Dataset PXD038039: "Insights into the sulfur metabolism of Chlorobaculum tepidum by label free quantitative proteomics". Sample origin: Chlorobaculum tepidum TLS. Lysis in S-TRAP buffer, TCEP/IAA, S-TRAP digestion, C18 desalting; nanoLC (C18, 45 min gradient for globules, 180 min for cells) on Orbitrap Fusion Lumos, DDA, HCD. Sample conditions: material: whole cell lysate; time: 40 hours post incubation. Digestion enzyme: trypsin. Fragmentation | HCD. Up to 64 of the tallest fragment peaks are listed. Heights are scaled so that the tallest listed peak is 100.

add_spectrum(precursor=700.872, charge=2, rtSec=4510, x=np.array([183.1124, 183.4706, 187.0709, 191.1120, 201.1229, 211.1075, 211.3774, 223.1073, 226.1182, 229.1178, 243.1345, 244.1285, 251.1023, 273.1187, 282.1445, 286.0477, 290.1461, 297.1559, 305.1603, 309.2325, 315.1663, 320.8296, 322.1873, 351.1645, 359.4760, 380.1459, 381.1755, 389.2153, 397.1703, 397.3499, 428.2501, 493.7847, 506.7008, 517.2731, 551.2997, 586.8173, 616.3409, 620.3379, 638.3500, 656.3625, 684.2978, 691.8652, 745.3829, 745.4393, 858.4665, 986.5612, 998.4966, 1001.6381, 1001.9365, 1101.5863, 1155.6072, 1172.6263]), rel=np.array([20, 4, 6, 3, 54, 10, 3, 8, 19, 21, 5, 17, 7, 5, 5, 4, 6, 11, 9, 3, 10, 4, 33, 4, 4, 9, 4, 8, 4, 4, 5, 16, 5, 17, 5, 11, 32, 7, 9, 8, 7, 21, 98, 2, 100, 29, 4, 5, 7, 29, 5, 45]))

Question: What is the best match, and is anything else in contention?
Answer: EVADKIEVQVDR, confident

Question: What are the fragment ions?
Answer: 290.1461: y2 +DR; 389.2153: y3 +V; 517.2731: y4 +Q; 616.3409: y5 +V; 745.3829: y6 +E; 858.4665: y7 +I; 986.5612: y8 +K; 493.7847: y8++; 1101.5863: y9 +D; 551.2997: y9++; 1172.6263: y10 +A; 586.8173: y10++; 229.1178: b2 +EV; 656.3625: b6; 273.1187: y2-NH3; 1155.6072: y10-NH3; 211.1075: b2-H2O; 282.1445: b3-H2O; 397.1703: b4-H2O; 638.3500: b6-H2O; 201.1229: a2; 691.8652: parent-H2O++; 187.0709: internal AD; 243.1345: internal IE; 244.1285: internal DK; 315.1663: internal ADK; 428.2501: internal ADKI

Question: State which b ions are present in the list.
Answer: b2 and b6.